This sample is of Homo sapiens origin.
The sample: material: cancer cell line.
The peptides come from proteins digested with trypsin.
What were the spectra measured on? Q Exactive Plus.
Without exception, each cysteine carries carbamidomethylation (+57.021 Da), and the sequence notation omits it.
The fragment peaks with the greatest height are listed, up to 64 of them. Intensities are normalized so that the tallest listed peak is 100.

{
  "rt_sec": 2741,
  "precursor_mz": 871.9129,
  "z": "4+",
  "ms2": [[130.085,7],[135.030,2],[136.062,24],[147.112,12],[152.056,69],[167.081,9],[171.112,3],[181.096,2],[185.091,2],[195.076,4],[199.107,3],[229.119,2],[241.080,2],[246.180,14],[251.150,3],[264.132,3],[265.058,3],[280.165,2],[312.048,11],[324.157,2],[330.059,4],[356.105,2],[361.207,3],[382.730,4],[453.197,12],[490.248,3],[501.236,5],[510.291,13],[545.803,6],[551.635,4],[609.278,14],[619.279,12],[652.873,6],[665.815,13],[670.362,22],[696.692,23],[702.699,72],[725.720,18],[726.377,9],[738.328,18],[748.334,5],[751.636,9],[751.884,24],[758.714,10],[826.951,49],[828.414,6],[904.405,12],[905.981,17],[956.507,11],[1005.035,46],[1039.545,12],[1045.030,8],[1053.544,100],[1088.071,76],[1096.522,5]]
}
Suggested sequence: TPSPPEEPS[Phospho]PLPS[Phospho]PTASPNHTLAPASPAPARPR - 80%; TPS[Phospho]PPEEPSPLPS[Phospho]PTASPNHTLAPASPAPARPR - 10%
Ion assignments, assuming the first: 171.112 (a2), 181.096 (b2-18), 199.107 (b2), 324.157 (internal-PPE), 382.730 (y7^2+), 453.197 (internal-PPEE), 510.291 (y10^2+), 545.803 (y11^2+), 551.635 (y16^3+), 609.278 (b6), 652.873 (y13^2+), 670.362 (y20^3+), 738.328 (b7), 826.951 (y16^2+), 828.414 (y24^3+), 904.405 (b9-98), 905.981 (y18^2+), 956.507 (y19^2+), 1005.035 (y20^2+), 1039.545 (y21-98^2+), 1088.071 (y22-98^2+)